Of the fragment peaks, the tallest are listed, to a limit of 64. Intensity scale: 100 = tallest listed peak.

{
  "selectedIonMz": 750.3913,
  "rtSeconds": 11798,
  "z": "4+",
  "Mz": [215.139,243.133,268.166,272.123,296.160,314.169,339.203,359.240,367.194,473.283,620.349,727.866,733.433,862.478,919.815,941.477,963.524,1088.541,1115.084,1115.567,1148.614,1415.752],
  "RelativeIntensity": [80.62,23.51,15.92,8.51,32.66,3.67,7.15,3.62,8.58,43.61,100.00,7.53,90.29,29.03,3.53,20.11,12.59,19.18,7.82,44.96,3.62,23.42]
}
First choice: ELAAEAGKPTWDWKPAVANTELFNAIR
ID confidence: fairly high, 90%
Mods: none
Molecular formula: C137H208N36O40
Mass error: +0.4 ppm
Intensity explained: 84%
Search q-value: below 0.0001
Protein: Polyribonucleotide nucleotidyltransferase (pnp, Q88DW0)
Position in protein: 222-248
Organism: Pseudomonas putida
Measured neutral mass: 2997.536 Da
Fragment assignments:
359.240 → y3
473.283 → y4
620.349 → y5
733.433 → y6
862.478 → y7
963.524 → y8
1148.614 → y10
1415.752 → y13
1115.084 → y19²⁺
243.133 → b2
314.169 → b3
296.160 → b3-H2O
367.194 → b4-H2O
215.139 → a2
268.166 → internal PAV
272.123 → internal AAE
339.203 → internal PAVA

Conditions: Sampled organism(s): Pseudomonas putida KT2440. Sample conditions: strain: PaW85 (KT2440 isogenic); material: whole cells; genotype: wild type; medium: M9 glucose + casamino acids; time: mid-log phase. The enzyme used for digestion was trypsin. The instrument used was LTQ Orbitrap XL.